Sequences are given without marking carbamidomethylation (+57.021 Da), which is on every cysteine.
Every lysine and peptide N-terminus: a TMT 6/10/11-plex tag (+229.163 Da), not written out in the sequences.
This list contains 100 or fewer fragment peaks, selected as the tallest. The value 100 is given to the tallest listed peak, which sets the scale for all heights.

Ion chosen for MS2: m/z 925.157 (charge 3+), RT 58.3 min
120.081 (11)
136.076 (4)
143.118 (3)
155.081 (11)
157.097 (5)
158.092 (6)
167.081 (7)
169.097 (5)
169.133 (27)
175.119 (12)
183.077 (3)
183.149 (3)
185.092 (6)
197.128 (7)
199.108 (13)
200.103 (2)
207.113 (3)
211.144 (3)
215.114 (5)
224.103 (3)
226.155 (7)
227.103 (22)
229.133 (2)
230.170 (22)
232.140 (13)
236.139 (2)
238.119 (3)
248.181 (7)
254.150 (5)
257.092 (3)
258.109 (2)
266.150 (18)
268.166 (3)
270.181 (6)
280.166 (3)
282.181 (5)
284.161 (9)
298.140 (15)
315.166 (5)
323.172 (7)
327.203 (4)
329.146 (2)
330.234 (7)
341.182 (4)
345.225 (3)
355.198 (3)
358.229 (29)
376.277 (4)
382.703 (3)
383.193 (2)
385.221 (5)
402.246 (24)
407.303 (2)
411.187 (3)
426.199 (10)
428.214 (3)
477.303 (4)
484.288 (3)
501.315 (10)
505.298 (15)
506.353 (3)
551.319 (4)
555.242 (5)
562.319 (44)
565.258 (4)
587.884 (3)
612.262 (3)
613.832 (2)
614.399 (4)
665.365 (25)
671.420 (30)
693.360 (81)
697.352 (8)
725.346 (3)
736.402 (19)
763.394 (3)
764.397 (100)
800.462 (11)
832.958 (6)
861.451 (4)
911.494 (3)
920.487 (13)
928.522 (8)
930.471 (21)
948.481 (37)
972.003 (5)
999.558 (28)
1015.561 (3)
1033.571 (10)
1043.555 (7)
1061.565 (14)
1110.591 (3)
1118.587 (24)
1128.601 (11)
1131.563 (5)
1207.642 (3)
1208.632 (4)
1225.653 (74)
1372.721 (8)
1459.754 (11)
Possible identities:
#1 QFGMAPSIGPVSFPEAQEGLVGIGR [0.99]
Chemical formula: C122[13C]4H198N31[15N]O36S | Calculated monoisotopic mass: 2772.4472 Da | Share of listed intensity explained: 88% | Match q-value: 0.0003 | Measured neutral mass: 2772.449 Da | Stretches of unproven order: P10-V11
Interpreted peaks: y(1) = 175.12, y(2) = 232.14, y(3) = 345.23, y(4) = 402.25, y(5) = 501.32, y(6) = 614.40, y(7) = 671.42, y(8) = 800.46, y(9) = 928.52, y(10) = 999.56, y(11) = 1128.60, y(12) = 1225.65, y(13) = 1372.72, y(14) = 1459.75, b(1) = 358.23, b(2) = 505.30, b(3) = 562.32, b(4) = 693.36, b(5) = 764.40, b(6) = 861.45, b(7) = 948.48, b(8) = 1061.57, b(9) = 1118.59, y(1)-17 = 158.09, y(2)-17 = 215.11, y(4)-17 = 385.22, y(5)-17 = 484.29, y(9)-17 = 911.49, y(11)-18 = 1110.59, y(12)-18 = 1207.64, b(7)-18 = 930.47, b(8)-18 = 1043.56, a(1) = 330.23, a(2) = 477.30, a(4) = 665.37, a(5) = 736.40, a(7) = 920.49, a(8) = 1033.57, int GP = 155.08, int VG = 157.10, int PS-18 = 167.08, int AP = 169.10, int PV-28 = 169.13, int PS = 185.09, int PV = 197.13, int PE-28 = 199.11, int AQ = 200.10, int PE = 227.10, int GPV = 254.15, int QE = 258.11, int PVS-18 = 266.15, int IGP = 268.17, int GLV = 270.18, int PVS = 284.16, int PEA = 298.14, int GLVG = 327.20, int EAQ = 329.15, int GPVS = 341.18, int PSIG = 355.20, int PEAQ = 426.20, int QEGL = 428.21, int PSIGPV = 551.32, int PEAQE = 555.24, int PEAQEG = 612.26, immonium F = 120.08, cleaved tag = 230.17

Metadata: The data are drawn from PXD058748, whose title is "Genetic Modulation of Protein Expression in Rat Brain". The biological source of the sample is Rattus norvegicus. Sample details: material: whole brain. enzyme=trypsin. The instrument was Orbitrap Fusion, and the fragmentation method was HCD.